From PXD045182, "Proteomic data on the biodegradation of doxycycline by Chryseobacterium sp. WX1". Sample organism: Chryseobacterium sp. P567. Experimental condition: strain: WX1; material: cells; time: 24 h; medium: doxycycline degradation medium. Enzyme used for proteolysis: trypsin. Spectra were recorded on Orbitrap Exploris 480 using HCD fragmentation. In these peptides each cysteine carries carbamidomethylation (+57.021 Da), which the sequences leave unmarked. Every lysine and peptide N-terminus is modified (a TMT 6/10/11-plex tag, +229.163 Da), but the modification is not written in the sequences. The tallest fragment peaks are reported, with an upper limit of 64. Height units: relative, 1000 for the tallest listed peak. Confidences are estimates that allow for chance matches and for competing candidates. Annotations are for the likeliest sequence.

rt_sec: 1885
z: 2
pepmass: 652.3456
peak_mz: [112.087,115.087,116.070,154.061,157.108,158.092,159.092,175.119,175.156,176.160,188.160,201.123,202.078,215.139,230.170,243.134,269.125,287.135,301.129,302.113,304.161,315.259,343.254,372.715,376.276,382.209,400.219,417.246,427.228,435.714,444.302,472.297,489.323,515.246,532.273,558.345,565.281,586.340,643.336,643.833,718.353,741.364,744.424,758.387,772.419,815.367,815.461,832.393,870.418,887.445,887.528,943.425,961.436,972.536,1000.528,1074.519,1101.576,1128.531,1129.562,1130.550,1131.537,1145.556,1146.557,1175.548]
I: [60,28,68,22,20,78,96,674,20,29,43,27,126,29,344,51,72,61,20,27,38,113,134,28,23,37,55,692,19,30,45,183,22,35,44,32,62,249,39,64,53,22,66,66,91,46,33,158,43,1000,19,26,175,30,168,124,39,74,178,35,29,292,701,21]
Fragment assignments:
| m/z | ion |
|---|---|
| 175.12 | y1 |
| 304.16 | y2 |
| 417.25 | y3 |
| 532.27 | y4 |
| 718.35 | y5 |
| 832.39 | y6 |
| 961.44 | y7 |
| 343.25 | b1 |
| 472.30 | b2 |
| 586.34 | b3 |
| 772.42 | b4 |
| 887.45 | b5 |
| 1000.53 | b6 |
| 157.11 | y1-H2O |
| 158.09 | y1-NH3 |
| 287.14 | y2-NH3 |
| 400.22 | y3-NH3 |
| 515.25 | y4-NH3 |
| 815.37 | y6-NH3 |
| 943.43 | y7-H2O |
| 870.42 | b5-NH3 |
| 315.26 | a1 |
| 444.30 | a2 |
| 558.35 | a3 |
| 744.42 | a4 |
| 972.54 | a6 |
| 643.34 | precursor-H2O^2 |
| 643.83 | precursor-NH3^2 |
| 215.14 | LE-CO internal |
| 243.13 | LE internal |
| 301.13 | NW internal |
| 302.11 | WD internal |
| 112.09 | Imm-R-NH3 |
| 159.09 | Imm-W |
| 230.17 | intact tag |
Leading candidate: LENWDLER [firm, 99%]
Elemental formula: C55[13C]4H91N14[15N]O18
Precursor error: -0.4 ppm
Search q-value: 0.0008
Observed mass: 1302.677 Da